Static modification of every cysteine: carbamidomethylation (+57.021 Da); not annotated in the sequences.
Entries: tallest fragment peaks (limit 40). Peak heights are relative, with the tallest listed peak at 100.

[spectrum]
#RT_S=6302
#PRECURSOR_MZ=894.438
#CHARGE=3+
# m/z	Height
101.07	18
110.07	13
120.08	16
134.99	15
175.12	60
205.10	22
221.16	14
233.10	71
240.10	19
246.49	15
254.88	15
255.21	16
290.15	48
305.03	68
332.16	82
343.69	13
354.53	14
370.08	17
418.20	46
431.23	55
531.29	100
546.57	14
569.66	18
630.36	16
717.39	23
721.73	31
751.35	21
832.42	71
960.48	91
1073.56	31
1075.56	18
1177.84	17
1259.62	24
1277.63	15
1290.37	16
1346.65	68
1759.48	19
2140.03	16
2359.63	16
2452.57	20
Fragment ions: y_1 +R 175.12; y_2 +D 290.15; y_3 +Q 418.20; y_4 +L 531.29; y_5 +V 630.36; y_6 +S 717.39; y_7 +D 832.42; y_8 +Q 960.48; y_9 +L 1073.56; y_11 +GE 1259.62; y_12 +S 1346.65; b_2 +TM 233.10; b_3 +V 332.16; b_4 +V 431.23; a_2 205.10; Imm-Q 101.07
Proposed peptide: TMVVMGGVSGQSTVSGELQDSVLQDR picked at isotope +1 (confidence 0.90)
Formula: C109H186N32O42S2; Calculated mass: 2679.2844 Da; Residues the ladder does not order: T1-M2, M5-V14, G16-E17

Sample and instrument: Material from Homo sapiens was analysed. The sample: strain: U2OS; material: cells; method: Q Exactive HF. Proteins were subjected to digestion with trypsin. Precursors were fragmented using HCD.